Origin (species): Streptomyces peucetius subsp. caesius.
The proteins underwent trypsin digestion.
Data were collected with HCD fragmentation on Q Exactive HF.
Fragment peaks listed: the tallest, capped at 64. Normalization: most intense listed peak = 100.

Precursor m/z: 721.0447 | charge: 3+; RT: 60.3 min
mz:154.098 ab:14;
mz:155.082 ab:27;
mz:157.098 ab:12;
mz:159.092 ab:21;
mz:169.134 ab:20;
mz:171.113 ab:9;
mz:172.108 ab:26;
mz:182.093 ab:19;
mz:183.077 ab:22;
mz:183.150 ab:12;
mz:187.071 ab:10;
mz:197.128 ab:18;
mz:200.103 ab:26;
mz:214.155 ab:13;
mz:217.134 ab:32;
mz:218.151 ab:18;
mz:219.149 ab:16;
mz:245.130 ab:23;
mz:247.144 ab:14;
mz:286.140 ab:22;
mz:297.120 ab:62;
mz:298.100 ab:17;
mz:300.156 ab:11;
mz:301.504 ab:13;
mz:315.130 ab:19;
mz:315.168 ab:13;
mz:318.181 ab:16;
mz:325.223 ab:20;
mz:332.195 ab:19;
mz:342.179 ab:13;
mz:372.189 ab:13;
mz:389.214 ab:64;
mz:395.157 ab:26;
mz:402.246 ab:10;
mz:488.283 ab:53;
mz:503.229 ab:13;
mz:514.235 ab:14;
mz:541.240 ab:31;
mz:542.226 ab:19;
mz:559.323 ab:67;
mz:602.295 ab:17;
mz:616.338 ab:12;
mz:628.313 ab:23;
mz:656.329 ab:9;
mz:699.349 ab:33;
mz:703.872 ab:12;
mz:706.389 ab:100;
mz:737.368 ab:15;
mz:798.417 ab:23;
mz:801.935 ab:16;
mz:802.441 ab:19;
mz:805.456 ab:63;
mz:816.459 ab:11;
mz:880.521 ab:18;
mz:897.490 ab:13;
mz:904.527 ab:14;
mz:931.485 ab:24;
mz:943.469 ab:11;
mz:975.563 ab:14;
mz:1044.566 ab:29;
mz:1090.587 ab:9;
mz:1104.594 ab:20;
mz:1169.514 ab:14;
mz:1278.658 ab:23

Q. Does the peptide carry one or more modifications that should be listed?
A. The answer is no.

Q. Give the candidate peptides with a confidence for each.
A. QADPFPVKGMDAVVFAVGNAK (confidence 99%)

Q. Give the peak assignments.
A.
169.134	internal PV-CO
171.113	internal AV
172.108	a2
182.093	b2-H2O
183.077	b2-NH3
187.071	internal AD
197.128	internal PV
200.103	b2
217.134	internal PF-CO
218.151	y2
219.149	internal VF-CO
245.130	internal PF
247.144	internal VF
297.120	b3-H2O
298.100	b3-NH3
315.130	b3
315.168	y3-NH3
318.181	internal VFA
325.223	internal PVK
332.195	y3
342.179	internal PFP
372.189	y4-NH3
389.214	y4
395.157	b4-NH3
488.283	y5
541.240	b5-H2O
542.226	b5-NH3
559.323	y6
628.313	internal PVKGMD
703.872	y14 2+
706.389	y7
737.368	b7-H2O
801.935	y16 2+
802.441	y16 2+ 13C
805.456	y8
904.527	y9
975.563	y10
1090.587	y11
1278.658	y13
Likely also present: VGEILDSIVDGGLR, 2+, precursor 721.90. Ions: b2 157.098, b3 286.140, y4 402.246, y6 616.338, y8 816.459, y9 931.485, y10 1044.566